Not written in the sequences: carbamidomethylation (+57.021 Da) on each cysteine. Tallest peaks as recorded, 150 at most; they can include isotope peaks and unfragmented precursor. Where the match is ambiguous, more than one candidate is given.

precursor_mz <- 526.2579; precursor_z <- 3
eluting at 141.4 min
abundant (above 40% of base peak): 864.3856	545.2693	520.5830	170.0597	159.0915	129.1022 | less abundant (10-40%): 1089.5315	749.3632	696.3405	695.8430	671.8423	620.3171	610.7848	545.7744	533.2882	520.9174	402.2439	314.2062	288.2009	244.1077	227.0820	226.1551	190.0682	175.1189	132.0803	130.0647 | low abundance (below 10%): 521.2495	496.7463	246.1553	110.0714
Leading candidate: WGLMPKDESMNIR (0.99)
Chemical formula: C68H109N19O20S2
Theoretical neutral mass: 1575.7538 Da
Precursor error: -1.2 ppm
Matched intensity: 70%
Backbone bonds with an ion: 12 of 12
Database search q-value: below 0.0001
Precursor neutral mass: 1575.752 Da
Labelled peaks: 175.1189 y1+ +R; 288.2009 y2+ +I; 402.2439 y3+ +N; 533.2882 y4+ +M; 620.3171 y5+ +S; 749.3632 y6+ +E; 864.3856 y7+ +D; 496.7463 y8++ +K; 1089.5315 y9+ +P; 545.2693 y9++; 610.7848 y10++ +M; 695.8430 y12++ +GL; 244.1077 b2+ +WG; 520.5830 precursor-NH3+++; 226.1551 int PK; 159.0915 imm W; 520.9174 precursor-NH3+++ iso1; 521.2495 precursor-NH3+++ iso2; 545.7744 y9++ iso1; 696.3405 y12++ iso1

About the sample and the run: Taxonomy: Pseudomonas putida KT2440. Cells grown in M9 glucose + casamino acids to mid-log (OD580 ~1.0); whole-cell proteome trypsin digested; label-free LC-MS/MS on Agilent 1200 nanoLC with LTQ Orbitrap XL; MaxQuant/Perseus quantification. The proteins underwent trypsin digestion. Spectra from LTQ Orbitrap XL.